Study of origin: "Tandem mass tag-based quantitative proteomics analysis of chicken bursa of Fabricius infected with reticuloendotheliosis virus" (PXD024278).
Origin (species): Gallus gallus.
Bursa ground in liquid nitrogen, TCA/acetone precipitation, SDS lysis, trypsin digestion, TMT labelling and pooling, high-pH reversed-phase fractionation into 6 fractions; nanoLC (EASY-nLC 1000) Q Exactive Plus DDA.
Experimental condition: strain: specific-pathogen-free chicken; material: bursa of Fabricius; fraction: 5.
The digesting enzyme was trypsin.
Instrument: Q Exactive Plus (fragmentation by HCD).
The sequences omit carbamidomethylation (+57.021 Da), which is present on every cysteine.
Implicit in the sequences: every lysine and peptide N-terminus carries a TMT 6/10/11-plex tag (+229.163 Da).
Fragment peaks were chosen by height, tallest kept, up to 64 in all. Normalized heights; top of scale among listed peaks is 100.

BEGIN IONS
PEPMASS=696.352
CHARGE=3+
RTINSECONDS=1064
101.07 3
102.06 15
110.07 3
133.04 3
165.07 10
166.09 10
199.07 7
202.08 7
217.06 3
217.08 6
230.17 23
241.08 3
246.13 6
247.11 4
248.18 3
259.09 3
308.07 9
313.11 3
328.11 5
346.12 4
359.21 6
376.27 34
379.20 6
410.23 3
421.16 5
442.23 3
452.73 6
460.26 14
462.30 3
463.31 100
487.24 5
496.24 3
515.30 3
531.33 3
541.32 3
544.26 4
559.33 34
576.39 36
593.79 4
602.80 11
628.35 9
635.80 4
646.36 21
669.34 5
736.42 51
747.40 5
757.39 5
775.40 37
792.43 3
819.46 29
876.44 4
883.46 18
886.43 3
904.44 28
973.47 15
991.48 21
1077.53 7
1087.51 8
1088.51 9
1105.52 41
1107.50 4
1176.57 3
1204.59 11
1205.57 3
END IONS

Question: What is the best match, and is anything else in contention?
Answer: ETVSEESNVM[Oxidation]CLSK (0.99)

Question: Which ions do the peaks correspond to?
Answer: {"102.06": "immonium E", "133.04": "immonium C(cam)", "199.07": "int SE-H2O", "202.08": "int SN", "217.08": "int SE", "230.17": "whole tag", "241.08": "int EE-H2O", "247.11": "int VM[Oxidation]", "259.09": "int EE", "308.07": "int M[Oxidation]C", "328.11": "int SEE-H2O", "346.12": "int SEE", "359.21": "b1", "376.27": "y1", "410.23": "y5-CH4SO^2", "421.16": "int M[Oxidation]CL", "442.23": "y5^2", "460.26": "b2", "463.31": "y2", "531.33": "a3", "541.32": "b3-H2O", "559.33": "b3", "576.39": "y3", "628.35": "b4-H2O", "646.36": "b4", "736.42": "y4", "747.40": "a5", "757.39": "b5-H2O", "775.40": "b5", "819.46": "y5-CH4SO", "876.44": "a6", "883.46": "y5", "886.43": "b6-H2O", "904.44": "b6", "973.47": "b7-H2O", "991.48": "b7", "1077.53": "a8", "1087.51": "b8-H2O", "1088.51": "b8-H2O isotope", "1105.52": "b8", "1204.59": "b9"}

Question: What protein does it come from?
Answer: Elongation factor 2 (EEF2, Q90705), residues 581 to 594.

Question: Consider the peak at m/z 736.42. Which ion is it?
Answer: m/z 736.42 is assigned as y4, that is, the last 4 residues (CLSK), charge 1+.